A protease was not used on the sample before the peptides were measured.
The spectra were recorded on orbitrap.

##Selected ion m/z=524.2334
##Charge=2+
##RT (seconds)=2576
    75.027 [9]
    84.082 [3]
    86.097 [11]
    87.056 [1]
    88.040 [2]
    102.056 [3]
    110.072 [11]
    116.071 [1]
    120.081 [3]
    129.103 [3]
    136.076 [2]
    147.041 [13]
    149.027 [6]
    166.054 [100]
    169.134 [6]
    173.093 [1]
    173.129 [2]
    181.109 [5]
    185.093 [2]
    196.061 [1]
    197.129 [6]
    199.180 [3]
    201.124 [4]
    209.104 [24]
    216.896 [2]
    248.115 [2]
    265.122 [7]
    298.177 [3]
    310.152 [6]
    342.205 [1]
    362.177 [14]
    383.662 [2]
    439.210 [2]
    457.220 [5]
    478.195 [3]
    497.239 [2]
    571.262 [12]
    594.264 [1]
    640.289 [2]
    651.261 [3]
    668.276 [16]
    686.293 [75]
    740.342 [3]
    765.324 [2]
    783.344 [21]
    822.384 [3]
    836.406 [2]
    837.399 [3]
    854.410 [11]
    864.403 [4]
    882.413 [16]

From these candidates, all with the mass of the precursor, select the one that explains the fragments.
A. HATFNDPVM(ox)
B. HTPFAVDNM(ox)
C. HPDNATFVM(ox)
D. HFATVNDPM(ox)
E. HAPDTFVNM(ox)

Final answer: A, HATFNDPVM(ox). Per candidate, the matched b and y ions number 10 for A, 2 for B, 4 for C, 3 for D and 3 for E.

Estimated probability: 99%
Peak assignments: 87.06 Imm-N; 88.04 Imm-D; 102.06 y1-CH4SO; 110.07 Imm-H; 120.08 Imm-F; 166.05 y1; 169.13 int PV-CO; 173.09 int AT; 181.11 a2; 197.13 int PV; 201.12 y2-CH4SO; 209.10 b2; 265.12 y2; 298.18 y3-CH4SO; 310.15 b3; 362.18 y3; 383.66 b7-NH3(2+); 439.21 b4-H2O; 457.22 b4; 478.20 int TFND; 571.26 b5; 668.28 b6-H2O; 686.29 b6; 783.34 b7; 864.40 b8-H2O; 882.41 b8